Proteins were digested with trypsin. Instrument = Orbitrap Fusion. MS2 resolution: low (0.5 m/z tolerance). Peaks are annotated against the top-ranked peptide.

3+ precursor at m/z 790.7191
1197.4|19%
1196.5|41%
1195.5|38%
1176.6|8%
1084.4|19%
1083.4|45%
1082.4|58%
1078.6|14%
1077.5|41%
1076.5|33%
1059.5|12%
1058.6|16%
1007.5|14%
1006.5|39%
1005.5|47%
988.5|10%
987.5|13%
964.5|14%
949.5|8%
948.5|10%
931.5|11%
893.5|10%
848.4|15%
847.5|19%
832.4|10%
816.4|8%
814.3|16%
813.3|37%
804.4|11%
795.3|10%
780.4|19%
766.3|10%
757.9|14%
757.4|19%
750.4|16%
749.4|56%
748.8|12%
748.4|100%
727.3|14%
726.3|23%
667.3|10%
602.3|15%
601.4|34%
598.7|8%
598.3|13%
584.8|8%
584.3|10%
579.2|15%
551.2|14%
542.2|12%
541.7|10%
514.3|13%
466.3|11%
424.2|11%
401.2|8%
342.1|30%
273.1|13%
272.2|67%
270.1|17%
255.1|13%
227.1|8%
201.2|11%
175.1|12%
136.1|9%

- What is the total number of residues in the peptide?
  The peptide has 21 residues.

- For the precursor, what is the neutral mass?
  Taking the proton mass 1.00728 off the m/z and then multiplying by 3 gives 2369.135 Da.

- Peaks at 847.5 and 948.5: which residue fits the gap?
  The residue mass of threonine (T) is 101.0, which matches the gap of 101.0.

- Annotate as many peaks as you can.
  [(175.1, "y1"), (272.2, "y2"), (401.2, "y3"), (201.2, "y3^2+"), (514.3, "y4"), (601.4, "y5"), (748.4, "y6"), (847.5, "y7"), (948.5, "y8"), (1005.5, "y9"), (1076.5, "y10"), (579.2, "b4"), (726.3, "b5"), (813.3, "b6"), (1082.4, "b9"), (541.7, "b9^2+"), (1195.5, "b10"), (598.3, "b10^2+"), (255.1, "y2-17"), (584.3, "y5-17"), (931.5, "y8-17"), (987.5, "y9-18"), (1058.6, "y10-18"), (795.3, "b6-18"), (551.2, "a4"), (424.2, "b3-18 or y7^2+"), (136.1, "Imm-Y"), (602.3, "y5 isotope"), (727.3, "b5 isotope"), (814.3, "b6 isotope"), (1059.5, "y10-18 isotope"), (1083.4, "b9 isotope")]

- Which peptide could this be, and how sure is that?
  {"YDYHFSPGDIVAGTVFSLEPR": "99%"}